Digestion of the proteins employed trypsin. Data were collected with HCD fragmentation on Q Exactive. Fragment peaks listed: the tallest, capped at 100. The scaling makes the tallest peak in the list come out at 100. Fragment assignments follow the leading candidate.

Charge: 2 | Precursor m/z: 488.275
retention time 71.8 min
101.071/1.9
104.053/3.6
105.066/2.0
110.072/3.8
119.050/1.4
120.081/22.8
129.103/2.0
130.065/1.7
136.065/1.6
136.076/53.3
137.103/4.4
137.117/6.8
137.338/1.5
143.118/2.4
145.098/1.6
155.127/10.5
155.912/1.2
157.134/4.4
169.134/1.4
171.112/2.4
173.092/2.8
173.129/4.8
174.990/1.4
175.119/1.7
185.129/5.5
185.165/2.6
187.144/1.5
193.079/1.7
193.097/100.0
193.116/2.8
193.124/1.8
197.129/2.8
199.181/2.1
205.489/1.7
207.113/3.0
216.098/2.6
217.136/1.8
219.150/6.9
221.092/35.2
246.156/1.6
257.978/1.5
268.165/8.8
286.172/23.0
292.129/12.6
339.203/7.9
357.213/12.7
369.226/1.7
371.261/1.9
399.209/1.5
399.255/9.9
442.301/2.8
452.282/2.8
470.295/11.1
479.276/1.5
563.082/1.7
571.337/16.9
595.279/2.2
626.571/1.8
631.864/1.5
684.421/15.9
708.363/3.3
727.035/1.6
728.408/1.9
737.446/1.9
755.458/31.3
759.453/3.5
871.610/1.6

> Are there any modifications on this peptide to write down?
Yes, list a heavy SILAC label on K9.

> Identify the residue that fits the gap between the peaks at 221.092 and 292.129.
The two peaks differ by 71.037; this matches alanine (A), residue mass 71.037.

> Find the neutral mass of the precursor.
974.535 Da, the result of (m/z minus 1.00728) times 2.

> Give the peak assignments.
y1 +K(+8) = 155.127, y3 +LM = 399.255, y5 +TA = 571.337, y6 +L = 684.421, y7 +A = 755.458, b2 +GY = 221.092, b3 +A = 292.129, y1-H2O = 137.117, y4-H2O = 452.282, y7-H2O = 737.446, y7-H2O++ = 369.226, a2 = 193.097, internal TA-CO = 145.098, internal AL-CO = 157.134, internal TA = 173.092, internal AL = 185.129, internal ALTA = 357.213, immonium M = 104.053, immonium Y = 136.076

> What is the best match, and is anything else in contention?
GYALTALMK(+8) (90%); or GYALTAIMK(+8) (5%)

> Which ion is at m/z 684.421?
What appears at m/z 684.421 is y6, namely the last 6 residues (LTALMK), charge 1+.